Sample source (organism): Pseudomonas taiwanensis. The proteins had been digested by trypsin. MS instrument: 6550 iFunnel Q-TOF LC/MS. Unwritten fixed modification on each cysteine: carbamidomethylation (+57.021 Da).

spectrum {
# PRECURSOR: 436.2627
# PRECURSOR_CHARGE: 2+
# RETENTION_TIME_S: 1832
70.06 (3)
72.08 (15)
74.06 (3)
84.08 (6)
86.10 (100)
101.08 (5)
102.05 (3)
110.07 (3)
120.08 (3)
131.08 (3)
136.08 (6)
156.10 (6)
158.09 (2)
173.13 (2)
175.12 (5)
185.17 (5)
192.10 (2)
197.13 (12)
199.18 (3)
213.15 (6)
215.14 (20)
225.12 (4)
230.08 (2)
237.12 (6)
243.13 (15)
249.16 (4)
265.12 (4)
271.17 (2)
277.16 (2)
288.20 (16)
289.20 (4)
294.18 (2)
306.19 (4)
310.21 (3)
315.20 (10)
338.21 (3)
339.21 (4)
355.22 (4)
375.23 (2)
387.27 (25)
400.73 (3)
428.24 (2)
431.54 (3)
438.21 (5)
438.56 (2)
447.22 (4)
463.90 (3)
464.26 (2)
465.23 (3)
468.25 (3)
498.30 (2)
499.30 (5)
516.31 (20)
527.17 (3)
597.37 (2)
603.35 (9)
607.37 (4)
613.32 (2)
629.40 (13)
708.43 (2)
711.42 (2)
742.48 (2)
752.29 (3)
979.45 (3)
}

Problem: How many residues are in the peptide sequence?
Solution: 7 amino acid residues.

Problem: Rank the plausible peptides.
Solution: ELLEVIR
ID confidence: 99%

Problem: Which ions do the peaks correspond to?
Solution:
- imm(V), 72.08
- imm(L/I), 86.10
- a1, 102.05
- y1-NH3, 158.09
- y1, 175.12
- a2, 215.14
- b2-H2O, 225.12
- b2, 243.13
- y2-NH3, 271.17
- y2, 288.20
- y5-H2O 2+, 306.19
- y5 2+, 315.20
- b3-H2O, 338.21
- y3, 387.27
- y4-H2O, 498.30
- y4, 516.31
- y5, 629.40
- y6, 742.48

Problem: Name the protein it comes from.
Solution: Cell division topological specificity factor MinE (minE, A0ABR6V7U0), residues 46 to 52.